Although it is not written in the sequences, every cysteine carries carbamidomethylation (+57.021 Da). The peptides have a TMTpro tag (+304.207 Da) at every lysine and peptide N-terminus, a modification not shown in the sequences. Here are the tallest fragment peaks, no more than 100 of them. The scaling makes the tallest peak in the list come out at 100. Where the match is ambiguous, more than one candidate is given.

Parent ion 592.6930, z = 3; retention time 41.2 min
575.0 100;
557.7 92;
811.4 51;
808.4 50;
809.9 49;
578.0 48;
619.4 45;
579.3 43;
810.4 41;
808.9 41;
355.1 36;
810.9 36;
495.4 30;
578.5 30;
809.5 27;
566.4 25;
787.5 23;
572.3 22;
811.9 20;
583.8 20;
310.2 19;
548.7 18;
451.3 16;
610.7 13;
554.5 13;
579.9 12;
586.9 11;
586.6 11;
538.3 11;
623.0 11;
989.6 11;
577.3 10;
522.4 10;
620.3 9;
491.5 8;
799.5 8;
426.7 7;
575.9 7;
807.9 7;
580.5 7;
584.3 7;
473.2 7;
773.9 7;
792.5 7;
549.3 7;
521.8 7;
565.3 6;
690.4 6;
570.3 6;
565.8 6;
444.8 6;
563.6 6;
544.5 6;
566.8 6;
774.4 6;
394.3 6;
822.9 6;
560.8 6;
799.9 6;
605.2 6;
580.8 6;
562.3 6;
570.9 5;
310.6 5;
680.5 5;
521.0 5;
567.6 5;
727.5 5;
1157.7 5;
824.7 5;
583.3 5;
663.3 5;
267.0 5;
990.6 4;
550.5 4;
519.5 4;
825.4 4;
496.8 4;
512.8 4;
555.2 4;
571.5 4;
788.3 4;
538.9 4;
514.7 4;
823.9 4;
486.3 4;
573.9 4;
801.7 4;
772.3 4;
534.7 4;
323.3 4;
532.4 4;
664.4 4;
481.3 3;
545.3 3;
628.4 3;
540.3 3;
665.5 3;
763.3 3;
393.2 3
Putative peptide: RTTPQTPAPAK
Conf.: 99%
Not ruled out: none in contention
Theoretical neutral mass: 1775.0551 Da | Organism: Streptomyces formicae | Measured neutral mass: 1775.057 Da | Stretches of unproven order: R1-T2, P4-T6
Ion assignments: y1 at 451.3; y2 at 522.4; y3 at 619.4; y3++ at 310.2; y4 at 690.4; y5 at 787.5; y8++ at 557.7; b2 at 562.3; b6 at 989.6; b6++ at 495.4; b8 at 1157.7; b8++ at 579.3; precursor-H2O+++ at 586.9; y3 13C at 620.3; b6 13C at 990.6

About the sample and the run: Species sampled: Streptomyces formicae. Experimental condition: material: whole-cell biomass; medium: SFM agar; time: 5 days growth. Enzymatic digestion was performed using trypsin. Instrument used: Orbitrap Eclipse. Fragmentation used: CID. Fragment masses are of low resolution, good to about 0.5 m/z.